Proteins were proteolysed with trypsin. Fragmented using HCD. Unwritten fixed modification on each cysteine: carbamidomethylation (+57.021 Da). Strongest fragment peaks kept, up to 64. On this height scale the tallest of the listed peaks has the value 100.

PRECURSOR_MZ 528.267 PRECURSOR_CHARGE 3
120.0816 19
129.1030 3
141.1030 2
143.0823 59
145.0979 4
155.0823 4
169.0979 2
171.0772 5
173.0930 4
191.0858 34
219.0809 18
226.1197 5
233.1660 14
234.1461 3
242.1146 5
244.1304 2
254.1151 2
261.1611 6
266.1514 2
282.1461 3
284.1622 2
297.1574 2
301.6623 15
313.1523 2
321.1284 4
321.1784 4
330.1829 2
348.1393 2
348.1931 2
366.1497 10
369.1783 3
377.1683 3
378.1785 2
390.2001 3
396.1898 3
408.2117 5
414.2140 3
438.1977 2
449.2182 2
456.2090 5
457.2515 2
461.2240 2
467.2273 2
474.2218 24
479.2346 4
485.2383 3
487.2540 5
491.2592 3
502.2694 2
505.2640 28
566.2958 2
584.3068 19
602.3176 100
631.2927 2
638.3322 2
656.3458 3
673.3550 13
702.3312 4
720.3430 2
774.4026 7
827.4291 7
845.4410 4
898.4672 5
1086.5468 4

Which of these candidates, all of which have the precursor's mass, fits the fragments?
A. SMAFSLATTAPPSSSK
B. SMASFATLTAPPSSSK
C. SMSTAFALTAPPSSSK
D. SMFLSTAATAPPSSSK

D

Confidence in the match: 0.99
Matched peaks:
| m/z | ion |
|---|---|
| 120.0816 | F immonium |
| 129.1030 | y1-H2O |
| 141.1030 | AP-CO internal |
| 143.0823 | AA internal |
| 145.0979 | TA-CO internal |
| 155.0823 | TA-H2O internal |
| 169.0979 | AP internal |
| 173.0930 | TA internal |
| 191.0858 | a2 |
| 219.0809 | b2 |
| 233.1660 | FL-CO internal |
| 234.1461 | y2 |
| 244.1304 | y5-H2O²⁺ |
| 261.1611 | FL internal |
| 266.1514 | APP internal |
| 282.1461 | PPS internal |
| 301.6623 | y6²⁺ |
| 321.1784 | y3 |
| 330.1829 | FLS-H2O internal |
| 348.1393 | b3-H2O |
| 348.1931 | FLS internal |
| 366.1497 | b3 |
| 369.1783 | PPSS internal |
| 390.2001 | y4-H2O |
| 408.2117 | y4 |
| 414.2140 | y9-H2O²⁺ |
| 456.2090 | PPSSS internal |
| 461.2240 | b4-H2O |
| 479.2346 | b4 |
| 487.2540 | y5-H2O |
| 505.2640 | y5 |
| 584.3068 | y6-H2O |
| 602.3176 | y6 |
| 673.3550 | y7 |
| 720.3430 | b7-H2O |
| 774.4026 | y8 |
| 827.4291 | y9-H2O |
| 845.4410 | y9 |
| 898.4672 | y10-H2O |
| 1086.5468 | y12-H2O |